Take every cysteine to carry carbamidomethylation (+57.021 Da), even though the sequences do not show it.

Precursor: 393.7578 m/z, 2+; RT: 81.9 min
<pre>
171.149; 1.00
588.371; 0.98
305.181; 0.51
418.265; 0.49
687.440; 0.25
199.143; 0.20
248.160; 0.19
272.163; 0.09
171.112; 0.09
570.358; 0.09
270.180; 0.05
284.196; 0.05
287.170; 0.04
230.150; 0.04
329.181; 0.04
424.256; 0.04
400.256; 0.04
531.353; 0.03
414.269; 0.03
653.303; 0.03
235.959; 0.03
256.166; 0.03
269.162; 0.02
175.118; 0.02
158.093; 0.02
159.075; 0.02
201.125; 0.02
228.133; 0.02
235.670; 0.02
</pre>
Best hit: VVGILGTK, 0.99
Elemental formula: C36H67N9O10
Calculated monoisotopic mass: 785.5011 Da
Matched intensity: 92%
Bond coverage: 6 of 7
Stretches of unproven order: T7-K8
Explained peaks: 159.08 internal GT, 171.11 internal GI, 171.15 a2, 199.14 b2, 201.13 y4-NH3^2, 230.15 y2-H2O, 248.16 y2, 256.17 b3, 270.18 internal VGI, 284.20 internal GIL, 287.17 y3-H2O, 305.18 y3, 400.26 y4-H2O, 418.27 y4, 531.35 y5, 570.36 y6-H2O, 588.37 y6, 687.44 y7

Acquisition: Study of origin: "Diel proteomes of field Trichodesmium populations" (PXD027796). Sample conditions: organism: Trichodesmium; material: colonies of mixed morphology; setting: open ocean surface, subtropical Atlantic; extract: SDS protein extract, tryptic digest. The protease here was trypsin. The instrument used was Q Exactive HF.